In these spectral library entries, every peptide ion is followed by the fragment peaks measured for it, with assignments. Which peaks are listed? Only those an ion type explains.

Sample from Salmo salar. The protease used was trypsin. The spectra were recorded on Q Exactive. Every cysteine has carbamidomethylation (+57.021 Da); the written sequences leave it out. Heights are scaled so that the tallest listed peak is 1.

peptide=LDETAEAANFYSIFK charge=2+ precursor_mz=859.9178
201.12:0.57 (a2)
229.12:1.00 (b2)
294.18:0.62 (y2)
328.11:0.42 (internal DET-H2O)
346.12:0.31 (internal DET)
358.16:0.32 (b3)
494.30:0.55 (y4)
657.36:0.37 (y5)
804.42:0.30 (y6)
918.47:0.38 (y7)
989.51:0.60 (y8)
1060.55:0.56 (y9)
1189.59:0.50 (y10)
1260.62:0.31 (y11)
1361.67:0.12 (y12)
Posterior probability: 99%

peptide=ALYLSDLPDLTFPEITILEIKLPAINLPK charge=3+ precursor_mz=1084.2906
157.13:0.17 (a2)
185.13:0.35 (b2)
213.09:0.46 (internal PD)
227.10:0.25 (internal PE)
244.16:0.36 (y2)
249.16:0.31 (internal LY-CO)
277.15:0.41 (internal LY)
298.14:0.17 (internal LSD-H2O)
316.15:0.26 (internal LSD)
326.17:0.47 (internal DLP)
340.19:0.18 (internal PEI)
348.19:1.00 (b3)
427.22:0.21 (internal PDLT)
461.27:0.28 (b4)
479.21:0.30 (internal YLSD)
509.31:0.18 (internal PAINL)
574.29:0.25 (internal PDLTF)
645.32:0.31 (b6-H2O)
663.34:0.37 (b6)
667.40:0.09 (internal PEITIL)
752.46:0.79 (y7)
865.55:0.38 (y8)
951.59:0.30 (y17(2+))
993.64:0.32 (y9)
1106.73:0.35 (y10)
1235.77:0.26 (y11)
1238.24:0.28 (y22(2+))
1348.86:0.36 (y12)
1461.93:0.16 (y13)
1562.98:0.26 (y14)
1902.16:0.62 (y17)
Posterior probability: 99%